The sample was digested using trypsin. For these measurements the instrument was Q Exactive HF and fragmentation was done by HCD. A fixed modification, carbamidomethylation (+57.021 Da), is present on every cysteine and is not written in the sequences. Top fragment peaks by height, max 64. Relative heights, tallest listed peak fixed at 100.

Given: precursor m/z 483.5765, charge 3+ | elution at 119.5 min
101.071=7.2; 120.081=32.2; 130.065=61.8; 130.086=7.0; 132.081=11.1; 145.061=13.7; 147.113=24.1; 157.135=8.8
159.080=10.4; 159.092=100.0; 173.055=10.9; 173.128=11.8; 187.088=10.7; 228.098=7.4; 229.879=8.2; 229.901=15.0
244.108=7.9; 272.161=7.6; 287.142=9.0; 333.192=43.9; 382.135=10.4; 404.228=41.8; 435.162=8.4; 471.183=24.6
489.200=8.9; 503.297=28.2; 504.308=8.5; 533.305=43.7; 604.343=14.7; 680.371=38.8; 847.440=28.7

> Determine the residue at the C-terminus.
Lysine, K.

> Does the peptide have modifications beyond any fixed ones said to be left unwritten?
No modification to report.

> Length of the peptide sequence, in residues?
14 residues in total.

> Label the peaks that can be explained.
147.113 → y1+ +K
333.192 → y2+ +W
404.228 → y3+ +A
503.297 → y4+ +V
604.343 → y5+ +T
847.440 → y7+ +GW
173.055 → b2+ +DG
130.086 → y1-NH3+
471.183 → b6-H2O+
145.061 → a2+
244.108 → internal-GW
272.161 → internal-TVA
159.092 → imm W

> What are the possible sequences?
DGSGTALGWTVAWK
Reliability: near certain

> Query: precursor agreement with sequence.
Referenced to the computed m/z of 483.5771, the error is -1.3 ppm.